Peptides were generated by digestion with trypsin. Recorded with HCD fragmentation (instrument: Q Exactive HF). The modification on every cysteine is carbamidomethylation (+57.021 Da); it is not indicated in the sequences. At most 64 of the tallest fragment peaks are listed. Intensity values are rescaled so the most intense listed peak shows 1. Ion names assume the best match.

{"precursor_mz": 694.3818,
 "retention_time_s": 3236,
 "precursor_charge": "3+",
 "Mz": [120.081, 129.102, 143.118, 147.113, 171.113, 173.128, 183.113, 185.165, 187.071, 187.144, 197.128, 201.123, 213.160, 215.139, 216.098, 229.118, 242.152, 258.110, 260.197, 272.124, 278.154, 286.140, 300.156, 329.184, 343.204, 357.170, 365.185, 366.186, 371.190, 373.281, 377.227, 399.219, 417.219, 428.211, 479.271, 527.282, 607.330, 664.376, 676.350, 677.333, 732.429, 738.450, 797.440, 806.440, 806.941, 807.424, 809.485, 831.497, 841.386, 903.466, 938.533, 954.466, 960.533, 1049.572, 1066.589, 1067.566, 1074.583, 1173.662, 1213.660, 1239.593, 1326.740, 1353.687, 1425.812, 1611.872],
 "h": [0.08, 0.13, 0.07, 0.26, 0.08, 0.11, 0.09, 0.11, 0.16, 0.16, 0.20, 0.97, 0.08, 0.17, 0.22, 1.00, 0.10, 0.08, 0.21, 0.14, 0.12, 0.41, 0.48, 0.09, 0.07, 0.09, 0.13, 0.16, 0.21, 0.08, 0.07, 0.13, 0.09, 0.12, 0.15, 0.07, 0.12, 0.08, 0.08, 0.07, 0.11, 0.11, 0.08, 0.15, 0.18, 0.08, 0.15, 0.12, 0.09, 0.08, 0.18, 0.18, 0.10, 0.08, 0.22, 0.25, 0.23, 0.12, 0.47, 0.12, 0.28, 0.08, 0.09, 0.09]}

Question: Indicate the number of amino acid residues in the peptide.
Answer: Length: 19 residues.

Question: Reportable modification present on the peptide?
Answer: No reportable modification.

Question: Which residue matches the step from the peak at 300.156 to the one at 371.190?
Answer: Measured gap 71.034 versus residue mass 71.037: a match to alanine (A).

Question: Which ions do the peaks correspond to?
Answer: 120.081 is Imm-F | 129.102 is y1-H2O | 143.118 is int AV-CO | 147.113 is y1 | 171.113 is int AV | 185.165 is int VL-CO | 187.071 is int GE | 187.144 is y3²⁺ | 201.123 is a2 | 213.160 is int VL | 229.118 is b2 | 242.152 is int AAV | 258.110 is int QE | 260.197 is y2 | 272.124 is int EAA | 286.140 is int VGE | 300.156 is b3 | 371.190 is b4 | 373.281 is y3 | 527.282 is b6 | 607.330 is y10²⁺ | 738.450 is y6 | 797.440 is y14-H2O²⁺ | 806.440 is y14²⁺ | 806.941 is y14²⁺+i | 809.485 is y7 | 938.533 is y8 | 1049.572 is y9-NH3 | 1066.589 is y9 | 1213.660 is y10 | 1326.740 is y11 | 1425.812 is y12 | 1611.872 is y14

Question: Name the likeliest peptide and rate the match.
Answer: VEAAVGEVLFQEAHEVILK
Confidence: 99%